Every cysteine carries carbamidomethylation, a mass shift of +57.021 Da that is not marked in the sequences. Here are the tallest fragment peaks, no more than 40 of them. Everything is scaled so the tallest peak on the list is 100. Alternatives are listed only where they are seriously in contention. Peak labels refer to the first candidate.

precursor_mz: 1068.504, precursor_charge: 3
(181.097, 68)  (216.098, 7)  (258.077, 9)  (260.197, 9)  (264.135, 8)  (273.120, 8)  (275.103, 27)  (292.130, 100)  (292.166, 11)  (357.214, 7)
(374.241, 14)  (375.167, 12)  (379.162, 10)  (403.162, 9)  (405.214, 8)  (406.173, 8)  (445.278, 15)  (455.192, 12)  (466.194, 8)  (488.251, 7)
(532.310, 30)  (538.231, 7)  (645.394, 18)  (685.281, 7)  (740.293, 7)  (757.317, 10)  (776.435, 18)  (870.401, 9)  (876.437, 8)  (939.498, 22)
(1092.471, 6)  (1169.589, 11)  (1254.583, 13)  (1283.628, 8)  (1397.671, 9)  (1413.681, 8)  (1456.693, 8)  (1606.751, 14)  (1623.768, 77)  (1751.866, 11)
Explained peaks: 216.098 int. QS, 260.197 y2+, 264.135 a2+, 273.120 int. QSG, 275.103 b2-NH3+, 292.130 b2+, 292.166 int. YK, 357.214 y3-NH3+, 374.241 y3+, 379.162 b3+, 405.214 int. SGFI, 406.173 int. NYQ, 445.278 y4+, 455.192 int. YQY, 466.194 int. TSNY, 532.310 y5+, 645.394 y6+, 685.281 int. PENNTE, 776.435 y7+, 876.437 y15++, 939.498 y8+, 1169.589 y10+, 1254.583 y21++, 1283.628 y11+, 1397.671 y12+, 1456.693 y25++, 1606.751 y14-NH3+, 1623.768 y14+, 1751.866 y15+
Peptide: YQSGFITSNYQYKPENNTEYMLSANIK
Est. probability: 99%
Intensity explained: 77%
From protein: Candidate beta-glycosidase Glycoside hydrolase family 16 (Fjoh_3867, A5FD36)
Species: Flavobacterium johnsoniae
Order not fixed by the main ion series: Y1-Q2, G4-I6, T7-Y12, P14-E15, T18-E19, I26-K27

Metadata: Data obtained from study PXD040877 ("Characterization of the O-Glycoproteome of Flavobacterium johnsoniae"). Species of origin: Flavobacterium johnsoniae UW101. Enzyme: trypsin. Note that the instrument was Orbitrap Fusion Lumos.